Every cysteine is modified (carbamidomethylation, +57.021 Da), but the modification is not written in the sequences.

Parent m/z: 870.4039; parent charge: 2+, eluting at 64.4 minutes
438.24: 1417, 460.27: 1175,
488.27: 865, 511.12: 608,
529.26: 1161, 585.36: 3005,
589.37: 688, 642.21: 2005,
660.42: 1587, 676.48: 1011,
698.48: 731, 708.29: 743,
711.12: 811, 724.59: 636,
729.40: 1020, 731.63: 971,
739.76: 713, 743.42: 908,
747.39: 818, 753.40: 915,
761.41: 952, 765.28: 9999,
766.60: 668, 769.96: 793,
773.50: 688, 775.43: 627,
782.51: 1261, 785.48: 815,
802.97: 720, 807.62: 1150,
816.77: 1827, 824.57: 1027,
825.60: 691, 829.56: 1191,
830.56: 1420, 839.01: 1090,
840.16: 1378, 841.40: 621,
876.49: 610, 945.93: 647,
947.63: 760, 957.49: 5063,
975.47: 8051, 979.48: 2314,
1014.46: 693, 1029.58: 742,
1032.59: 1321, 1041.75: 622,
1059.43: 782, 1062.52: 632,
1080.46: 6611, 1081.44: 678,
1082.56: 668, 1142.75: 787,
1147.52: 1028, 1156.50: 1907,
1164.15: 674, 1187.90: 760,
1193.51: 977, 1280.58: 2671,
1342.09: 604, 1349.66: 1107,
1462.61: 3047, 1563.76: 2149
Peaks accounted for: y7+ 708.29, y8+ +G 765.28, y10+ +DV 979.48, y11+ +T 1080.46, y12+ +I 1193.51, y13+ +S 1280.58, b4+ 460.27, b6+ +SI 660.42, b7+ +T 761.41, b8+ +D 876.49, b9+ +V 975.47, b10+ +G 1032.59, b11+ +D 1147.52, b13+ +SD 1349.66, b14+ +I 1462.61, b15+ +T 1563.76, y5-H2O+ 488.27, y8-H2O+ 747.39, y11-H2O+ 1062.52, b5-H2O+ 529.26, b6-H2O+ 642.21, b7-H2O+ 743.42, b9-H2O+ 957.49, b10-H2O+ 1014.46, y11+ isotope 1081.44
Rank 1: SCVLSITDVGDSDITSA - confident
Chemical formula: C70H118N18O31S | Calculated mass: 1738.7931 Da | Precursor mass error: +0.1 ppm | Explained intensity: 60% | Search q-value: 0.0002 | Neutral mass: 1738.793 Da | Order not shown by the fragments: S1-L4, S12-D13, S16-A17

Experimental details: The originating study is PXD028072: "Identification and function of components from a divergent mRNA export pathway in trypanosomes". The biological material was derived from Trypanosoma cruzi Dm28c. Experimental condition: strain: Dm28c; genotype: wild type. Digestion protease: trypsin. Acquired on LTQ Orbitrap XL ETD. Fragment masses are of low resolution, good to about 0.5 m/z.